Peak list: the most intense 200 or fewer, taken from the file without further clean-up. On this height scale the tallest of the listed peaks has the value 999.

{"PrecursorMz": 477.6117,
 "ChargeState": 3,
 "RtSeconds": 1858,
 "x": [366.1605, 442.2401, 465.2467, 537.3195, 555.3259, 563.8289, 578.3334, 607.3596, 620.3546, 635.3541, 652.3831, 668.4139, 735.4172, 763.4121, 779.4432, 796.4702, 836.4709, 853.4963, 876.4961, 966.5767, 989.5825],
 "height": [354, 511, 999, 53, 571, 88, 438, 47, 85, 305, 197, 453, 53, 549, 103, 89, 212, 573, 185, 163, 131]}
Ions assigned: 442.2401 y4, 465.2467 b4, 537.3195 y5-H2O, 555.3259 y5, 563.8289 b10^2+, 578.3334 b5, 607.3596 a6, 635.3541 b6, 668.4139 y6, 735.4172 a7, 763.4121 b7, 779.4432 y7-NH3, 796.4702 y7, 836.4709 y8-NH3, 853.4963 y8, 876.4961 b8, 966.5767 y9, 989.5825 b9
Assignment: HVEVLGQLLHASK (confident, 99%)
Mods: none
Calculated mass: 1429.8041 Da
Matched intensity: 90%
Bond coverage: 7 of 12
Order taken from the database: H1-V4, A11-K13

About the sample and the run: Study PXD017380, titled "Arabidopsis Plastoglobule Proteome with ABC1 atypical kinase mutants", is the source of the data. The sample was prepared from Arabidopsis thaliana. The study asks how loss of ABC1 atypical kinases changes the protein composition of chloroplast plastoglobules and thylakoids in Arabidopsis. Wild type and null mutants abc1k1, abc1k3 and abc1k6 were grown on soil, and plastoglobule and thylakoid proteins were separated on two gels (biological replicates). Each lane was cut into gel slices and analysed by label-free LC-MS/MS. Sample conditions: strain: Col-0; time: 2.5 weeks growth; medium: soil, 16 hour photoperiod. enzyme=trypsin. Mass spectrometer: Q Exactive.